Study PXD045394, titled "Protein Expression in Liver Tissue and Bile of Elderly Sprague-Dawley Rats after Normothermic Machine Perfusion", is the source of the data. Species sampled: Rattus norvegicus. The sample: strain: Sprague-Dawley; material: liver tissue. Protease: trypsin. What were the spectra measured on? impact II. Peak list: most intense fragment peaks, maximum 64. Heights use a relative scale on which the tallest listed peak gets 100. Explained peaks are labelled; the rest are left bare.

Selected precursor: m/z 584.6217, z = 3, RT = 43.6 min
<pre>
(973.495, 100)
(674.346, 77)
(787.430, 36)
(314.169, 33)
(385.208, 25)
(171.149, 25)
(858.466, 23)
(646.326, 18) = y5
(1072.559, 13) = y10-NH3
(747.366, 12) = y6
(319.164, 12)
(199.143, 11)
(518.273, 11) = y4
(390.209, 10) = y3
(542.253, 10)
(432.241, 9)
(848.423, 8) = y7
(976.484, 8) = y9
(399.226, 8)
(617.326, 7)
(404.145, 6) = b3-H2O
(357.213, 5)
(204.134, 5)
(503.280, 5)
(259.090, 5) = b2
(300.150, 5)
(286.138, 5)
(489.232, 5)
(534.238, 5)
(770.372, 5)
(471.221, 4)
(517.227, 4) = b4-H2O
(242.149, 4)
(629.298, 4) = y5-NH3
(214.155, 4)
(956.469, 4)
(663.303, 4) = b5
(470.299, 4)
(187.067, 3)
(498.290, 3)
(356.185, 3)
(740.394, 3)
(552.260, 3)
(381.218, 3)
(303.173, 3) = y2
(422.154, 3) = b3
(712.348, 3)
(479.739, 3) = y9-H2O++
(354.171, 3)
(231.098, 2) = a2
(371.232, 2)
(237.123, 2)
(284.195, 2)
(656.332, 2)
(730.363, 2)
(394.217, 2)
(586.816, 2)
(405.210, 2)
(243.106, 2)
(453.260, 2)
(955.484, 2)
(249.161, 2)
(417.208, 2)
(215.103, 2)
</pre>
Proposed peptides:
1. EEYLQIGATTQQSQR	very strong
Mods: none; Molecular formula: C73H118N22O28; Mass error: -3.0 ppm; Explained intensity: 19%; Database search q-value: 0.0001; Neutral mass: 1750.843 Da